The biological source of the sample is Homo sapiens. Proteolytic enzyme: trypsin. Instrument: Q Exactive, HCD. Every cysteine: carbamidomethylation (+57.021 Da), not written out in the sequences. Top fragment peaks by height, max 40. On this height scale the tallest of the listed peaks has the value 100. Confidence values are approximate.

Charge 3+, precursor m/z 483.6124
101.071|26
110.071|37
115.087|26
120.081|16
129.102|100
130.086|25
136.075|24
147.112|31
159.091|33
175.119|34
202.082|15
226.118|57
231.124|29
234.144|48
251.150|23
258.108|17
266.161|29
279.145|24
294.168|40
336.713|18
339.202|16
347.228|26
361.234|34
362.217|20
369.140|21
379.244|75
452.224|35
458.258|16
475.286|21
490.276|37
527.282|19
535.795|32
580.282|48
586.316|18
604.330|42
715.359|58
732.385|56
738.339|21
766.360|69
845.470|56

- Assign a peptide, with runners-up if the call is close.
  KHIPQLQEQLSK 0.99

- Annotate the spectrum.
  129.10  y1-H2O
379.24  b3
715.36  y6-NH3
226.12  int PQ
845.47  y7
732.39  y6
234.14  y2
604.33  y5
294.17  b5-NH3++
110.07  imm H
361.23  b3-H2O
535.80  y9++
147.11  y1
266.16  b2
347.23  y3
101.07  imm Q
130.09  y1-NH3
251.15  int HI
475.29  y4
362.22  b3-NH3
527.28  y9-NH3++
586.32  y5-H2O
258.11  int QE
458.26  y4-NH3
339.20  int IPQ